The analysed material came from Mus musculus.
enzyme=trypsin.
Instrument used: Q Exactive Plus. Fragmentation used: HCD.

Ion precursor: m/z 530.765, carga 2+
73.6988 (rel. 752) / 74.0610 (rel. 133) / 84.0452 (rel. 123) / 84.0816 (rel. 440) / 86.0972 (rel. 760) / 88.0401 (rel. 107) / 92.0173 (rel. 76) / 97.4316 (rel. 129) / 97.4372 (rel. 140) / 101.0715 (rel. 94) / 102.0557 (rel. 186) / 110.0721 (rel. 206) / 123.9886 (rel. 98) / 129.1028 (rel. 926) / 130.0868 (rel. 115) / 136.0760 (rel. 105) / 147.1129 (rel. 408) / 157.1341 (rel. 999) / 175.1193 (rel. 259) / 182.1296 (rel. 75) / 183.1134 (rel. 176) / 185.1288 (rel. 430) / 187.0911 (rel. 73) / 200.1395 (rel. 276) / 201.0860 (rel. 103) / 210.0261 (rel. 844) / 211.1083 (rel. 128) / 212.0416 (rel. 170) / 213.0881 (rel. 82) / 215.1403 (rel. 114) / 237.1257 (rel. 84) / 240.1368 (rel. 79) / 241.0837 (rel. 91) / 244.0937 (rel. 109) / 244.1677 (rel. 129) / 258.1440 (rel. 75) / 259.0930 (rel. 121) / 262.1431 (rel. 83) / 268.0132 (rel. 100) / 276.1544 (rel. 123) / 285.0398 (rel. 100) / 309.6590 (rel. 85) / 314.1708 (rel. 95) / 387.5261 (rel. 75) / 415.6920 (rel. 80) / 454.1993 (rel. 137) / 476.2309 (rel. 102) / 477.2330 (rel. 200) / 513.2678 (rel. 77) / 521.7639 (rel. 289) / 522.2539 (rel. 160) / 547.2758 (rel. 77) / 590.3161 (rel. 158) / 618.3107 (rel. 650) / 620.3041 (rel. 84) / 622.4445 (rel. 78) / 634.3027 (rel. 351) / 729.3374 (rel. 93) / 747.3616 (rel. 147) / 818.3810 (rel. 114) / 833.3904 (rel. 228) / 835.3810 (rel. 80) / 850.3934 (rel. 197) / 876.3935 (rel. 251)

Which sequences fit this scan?
ALEEPGSTEK
Confidence: almost certain

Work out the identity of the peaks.
74.0610 = immonium T | 84.0452 = immonium E-H2O | 84.0816 = immonium K-NH3 | 86.0972 = immonium L/I | 102.0557 = immonium E | 129.1028 = y1-H2O | 130.0868 = y1-NH3 | 147.1129 = y1 | 157.1341 = a2 | 185.1288 = b2 | 258.1440 = y2-H2O | 276.1544 = y2 | 309.6590 = y6^2 | 314.1708 = b3 | 522.2539 = p-NH3^2 | 618.3107 = y6 | 729.3374 = y7-H2O | 876.3935 = y8